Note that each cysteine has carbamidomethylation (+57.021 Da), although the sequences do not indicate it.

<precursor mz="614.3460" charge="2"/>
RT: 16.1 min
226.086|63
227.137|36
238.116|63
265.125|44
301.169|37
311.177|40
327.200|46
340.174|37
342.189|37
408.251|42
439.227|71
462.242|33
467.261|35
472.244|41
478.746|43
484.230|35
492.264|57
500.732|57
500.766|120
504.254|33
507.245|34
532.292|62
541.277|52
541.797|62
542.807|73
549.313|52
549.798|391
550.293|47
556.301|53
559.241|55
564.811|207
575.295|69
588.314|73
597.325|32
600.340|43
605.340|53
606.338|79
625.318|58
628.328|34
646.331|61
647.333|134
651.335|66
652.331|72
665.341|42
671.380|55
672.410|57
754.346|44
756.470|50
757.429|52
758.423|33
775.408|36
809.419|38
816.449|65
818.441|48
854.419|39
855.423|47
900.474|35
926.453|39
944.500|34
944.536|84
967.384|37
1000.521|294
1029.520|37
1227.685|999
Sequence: VKGPTVAAGYHK 0.99
Modified residues: none
Chemical formula: C56H90N16O15
Precursor error: +0.2 ppm
Bond coverage: 7 of 11
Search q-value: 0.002
Species: Caulobacter vibrioides
Labelled peaks: b7²⁺ 327.200 | y9²⁺ 472.244 | y10²⁺ 500.766 | y4 504.254 | b11-H2O²⁺ 532.292 | y11-NH3²⁺ 556.301 | y11²⁺ 564.811 | y5 575.295 | precursor-H2O²⁺ 605.340 | y6 646.331 | b10 944.536 | y10 1000.521 | precursor 1227.685

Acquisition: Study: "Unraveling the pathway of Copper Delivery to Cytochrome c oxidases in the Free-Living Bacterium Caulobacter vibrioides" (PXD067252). Sampled organism(s): Caulobacter vibrioides NA1000. Experimental condition: strain: NA1000; material: whole cells. Enzyme used for proteolysis: trypsin. Note that the instrument was timsTOF Pro.